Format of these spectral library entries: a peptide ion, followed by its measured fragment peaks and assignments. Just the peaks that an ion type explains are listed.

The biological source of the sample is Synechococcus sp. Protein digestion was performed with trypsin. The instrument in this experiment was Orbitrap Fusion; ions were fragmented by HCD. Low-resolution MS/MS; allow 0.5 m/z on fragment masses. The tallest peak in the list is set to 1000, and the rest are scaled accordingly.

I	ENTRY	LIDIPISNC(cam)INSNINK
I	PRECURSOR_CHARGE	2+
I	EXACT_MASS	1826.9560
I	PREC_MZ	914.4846
# m/z;Int.;assignment
129.18;96;y(1)-H2O
199.21;395;a(2)
227.22;389;b(2)
261.22;92;y(2)
342.24;1000;b(3)
427.31;107;a(4)
639.04;48;y(11)++
687.60;88;y(12)++
689.37;139;y(6)
690.46;54;y(6) isotope
802.53;77;y(7)
962.57;80;y(8)
963.55;47;y(8) isotope
1163.66;188;y(10)
1356.69;79;y(12)-NH3
1373.68;234;y(12)
Conf.: confident, 99%